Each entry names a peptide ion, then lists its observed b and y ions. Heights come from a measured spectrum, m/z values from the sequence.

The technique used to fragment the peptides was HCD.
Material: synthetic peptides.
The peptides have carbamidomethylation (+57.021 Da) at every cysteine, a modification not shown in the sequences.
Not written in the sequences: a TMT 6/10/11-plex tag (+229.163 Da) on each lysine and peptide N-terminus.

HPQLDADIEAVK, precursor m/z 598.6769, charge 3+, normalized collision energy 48
  184.118[2%] b1^2
  232.645[2%] b2^2
  296.674[38%] b3^2
  353.216[5%] b4^2
  367.229[100%] b1
  376.276[53%] y1
  410.729[23%] b5^2
  446.248[2%] b6^2
  464.282[4%] b2
  475.344[21%] y2
  503.761[6%] b7^2
  546.381[20%] y3
  592.340[13%] b3
  675.424[10%] y4
  705.424[1%] b4
  788.508[1%] y5
  820.451[3%] b5
  1006.516[5%] b7

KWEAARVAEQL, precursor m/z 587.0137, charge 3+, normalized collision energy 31
  132.102[38%] y1
  260.160[15%] y2
  294.218[73%] b1^2
  387.257[28%] b2^2
  451.779[80%] b3^2
  487.297[30%] b4^2
  522.816[20%] b5^2
  600.866[20%] b6^2
  650.401[23%] b7^2
  685.919[30%] b8^2
  750.440[100%] b9^2
  814.470[47%] b10^2
  857.484[38%] y8
  986.527[15%] y9
  1172.606[20%] y10

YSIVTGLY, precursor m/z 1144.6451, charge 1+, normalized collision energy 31
  393.234[36%] b1
  480.266[79%] b2
  593.350[100%] b3
  692.418[70%] b4
  793.466[28%] b5
  850.487[29%] b6
  963.571[11%] b7

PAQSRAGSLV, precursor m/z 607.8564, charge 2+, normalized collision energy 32
  118.086[3%] y1
  231.170[39%] y2
  385.230[46%] b5^2
  398.260[26%] b2
  420.748[12%] b6^2
  449.259[10%] b7^2
  492.775[35%] b8^2
  526.319[31%] b3
  549.317[100%] b9^2
  602.362[10%] y6
  613.351[17%] b4
  689.394[20%] y7
  817.453[20%] y8
  888.490[18%] y9

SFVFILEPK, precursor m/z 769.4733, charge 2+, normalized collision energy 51
  317.202[98%] b1
  376.276[26%] y1
  464.271[100%] b2
  473.328[47%] y2
  563.339[73%] b3
  602.371[2%] y3
  710.407[38%] b4
  715.455[2%] y4
  823.492[5%] b5

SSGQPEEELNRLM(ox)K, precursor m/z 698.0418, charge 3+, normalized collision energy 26
  317.202[33%] b1
  376.276[33%] y1
  510.315[67%] y6^2
  523.311[17%] y2
  574.837[67%] y7^2
  589.314[100%] b4
  639.358[83%] y8^2
  728.865[33%] b11^2
  752.406[67%] y10^2
  815.410[67%] b6
  816.435[33%] y11^2
  844.946[17%] y12^2
  858.925[17%] b13^2
  888.462[33%] y13^2
  944.452[67%] b7
  1073.495[67%] b8

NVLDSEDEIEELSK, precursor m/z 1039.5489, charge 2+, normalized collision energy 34
  344.213[71%] b1
  376.276[45%] y1
  443.282[71%] b2
  463.308[55%] y2
  556.366[38%] b3
  576.392[36%] y3
  671.393[100%] b4
  705.434[25%] y4
  758.425[9%] b5
  834.477[21%] y5
  887.467[11%] b6
  947.561[12%] y6
  1002.494[28%] b7
  1076.604[19%] y7
  1131.537[21%] b8
  1191.631[9%] y8
  1244.621[10%] b9
  1320.673[4%] y9
  1373.663[8%] b10
  1407.705[23%] y10
  1502.706[7%] b11
  1522.732[9%] y11
  1615.790[3%] b12
  1635.816[5%] y12
  1734.885[1%] y13